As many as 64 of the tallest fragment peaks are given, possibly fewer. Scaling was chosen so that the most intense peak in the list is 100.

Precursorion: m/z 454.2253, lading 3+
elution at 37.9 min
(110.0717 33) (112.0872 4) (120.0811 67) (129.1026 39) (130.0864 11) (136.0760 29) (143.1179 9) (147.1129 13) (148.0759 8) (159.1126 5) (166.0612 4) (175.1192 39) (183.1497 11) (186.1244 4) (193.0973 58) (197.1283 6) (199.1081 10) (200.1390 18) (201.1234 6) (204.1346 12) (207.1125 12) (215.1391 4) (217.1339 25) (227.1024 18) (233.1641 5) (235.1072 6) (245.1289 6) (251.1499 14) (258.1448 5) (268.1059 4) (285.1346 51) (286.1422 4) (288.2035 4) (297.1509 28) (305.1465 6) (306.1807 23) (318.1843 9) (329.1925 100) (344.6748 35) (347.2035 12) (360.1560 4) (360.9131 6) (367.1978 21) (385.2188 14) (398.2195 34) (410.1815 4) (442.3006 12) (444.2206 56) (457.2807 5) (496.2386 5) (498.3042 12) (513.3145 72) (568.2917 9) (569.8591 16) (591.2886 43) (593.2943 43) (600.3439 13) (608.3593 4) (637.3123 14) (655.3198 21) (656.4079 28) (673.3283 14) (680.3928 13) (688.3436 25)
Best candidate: FHLSTSPFDGPR
Confidence: very strong
Modifications: none | Calculated monoisotopic mass: 1359.6571 Da | Error: -2.3 ppm | Share of listed intensity explained: 47% | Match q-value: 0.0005 | Observed mass: 1359.654 Da | Order not shown by the fragments: F1-H2, S4-S6, G10-P11
Peak labels: [(110.0717, "imm(H)"), (112.0872, "imm(R-NH3)"), (120.0811, "imm(F)"), (175.1192, "y_1"), (201.1234, "int. LS"), (217.1339, "int. PF-CO"), (245.1289, "int. PF"), (251.1499, "int. HL"), (285.1346, "b_2"), (286.1422, "int. TSP"), (329.1925, "y_3"), (344.6748, "y_6++"), (360.1560, "int. PFD"), (398.2195, "b_3"), (444.2206, "y_4"), (568.2917, "b_5-H2O"), (591.2886, "y_5"), (655.3198, "b_6-H2O"), (673.3283, "b_6"), (688.3436, "y_6")]

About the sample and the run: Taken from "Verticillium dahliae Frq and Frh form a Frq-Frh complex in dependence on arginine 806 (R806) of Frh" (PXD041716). Sample species: Verticillium dahliae JR2. Recorded for this sample: strain: JR2; material: mycelium; medium: simulated xylem medium (liquid); time: 2 days. Peptides were generated by digestion with trypsin. These are HCD spectra acquired on Q Exactive HF.